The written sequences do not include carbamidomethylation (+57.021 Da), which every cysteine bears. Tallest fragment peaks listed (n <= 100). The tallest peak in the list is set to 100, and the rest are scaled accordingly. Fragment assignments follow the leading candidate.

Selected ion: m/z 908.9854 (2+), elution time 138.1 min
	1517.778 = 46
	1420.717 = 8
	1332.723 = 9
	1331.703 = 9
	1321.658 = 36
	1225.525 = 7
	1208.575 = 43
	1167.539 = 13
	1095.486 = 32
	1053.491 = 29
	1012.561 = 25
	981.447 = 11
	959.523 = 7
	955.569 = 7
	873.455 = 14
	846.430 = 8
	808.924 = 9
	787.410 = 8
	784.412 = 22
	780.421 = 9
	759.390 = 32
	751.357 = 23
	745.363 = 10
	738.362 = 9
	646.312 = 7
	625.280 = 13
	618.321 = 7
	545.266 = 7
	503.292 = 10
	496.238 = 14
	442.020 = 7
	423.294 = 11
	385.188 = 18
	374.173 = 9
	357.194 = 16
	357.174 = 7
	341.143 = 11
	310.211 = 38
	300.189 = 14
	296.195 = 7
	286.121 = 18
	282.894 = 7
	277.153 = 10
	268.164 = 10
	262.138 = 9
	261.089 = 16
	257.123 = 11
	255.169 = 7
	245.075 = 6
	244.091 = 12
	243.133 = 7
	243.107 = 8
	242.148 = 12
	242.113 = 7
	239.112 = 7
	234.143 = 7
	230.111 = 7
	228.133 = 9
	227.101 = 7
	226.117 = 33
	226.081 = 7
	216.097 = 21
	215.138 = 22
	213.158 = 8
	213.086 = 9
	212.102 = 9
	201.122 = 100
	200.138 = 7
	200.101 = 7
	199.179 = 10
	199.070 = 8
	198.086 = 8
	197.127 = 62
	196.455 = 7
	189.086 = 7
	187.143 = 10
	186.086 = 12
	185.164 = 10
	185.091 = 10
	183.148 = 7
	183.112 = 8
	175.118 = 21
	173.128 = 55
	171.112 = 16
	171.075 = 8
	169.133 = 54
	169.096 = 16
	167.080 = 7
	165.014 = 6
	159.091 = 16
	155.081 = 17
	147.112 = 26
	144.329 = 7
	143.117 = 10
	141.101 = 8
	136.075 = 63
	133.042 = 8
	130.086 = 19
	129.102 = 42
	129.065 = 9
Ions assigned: 147.11 [y1 +K], 262.14 [y2 +D], 496.24 [y4 +AY], 625.28 [y5 +E], 738.36 [y6 +I], 981.45 [y8 +NE], 1095.49 [y9 +N], 1208.58 [y10 +L], 1321.66 [y11 +L], 1420.72 [y12 +V], 1517.78 [y13 +P], 759.39 [y13++], 808.92 [y14++ +V], 201.12 [b2 +SI], 300.19 [b3 +V], 129.10 [y1-H2O], 130.09 [y1-NH3], 183.11 [b2-H2O], 173.13 [a2], 296.20 [internal VPV], 310.21 [internal IVP], 357.17 [internal NEI], 423.29 [internal PVLL], 136.08 [Y immonium]
Interpretation: SIVPVLLNNEIEAYDK (confidence 99%)
Modifications: none | Formula: C82H133N19O27 | Calculated mass: 1815.9618 Da | Matched intensity: 41% | Protein match: Syntaxin binding protein 2 (STXBP2, A0A671X9Q9) | Protein positions: 412-427 | Taxon: Sparus aurata | Order taken from the database: S1-I2, N9-E10, A13-Y14

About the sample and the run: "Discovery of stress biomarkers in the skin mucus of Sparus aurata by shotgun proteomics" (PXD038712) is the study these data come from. Organism(s): Sparus aurata. Sample conditions: material: skin mucus; treatment: hypoxia. The peptides result from digestion with trypsin. Note that the instrument was Q Exactive.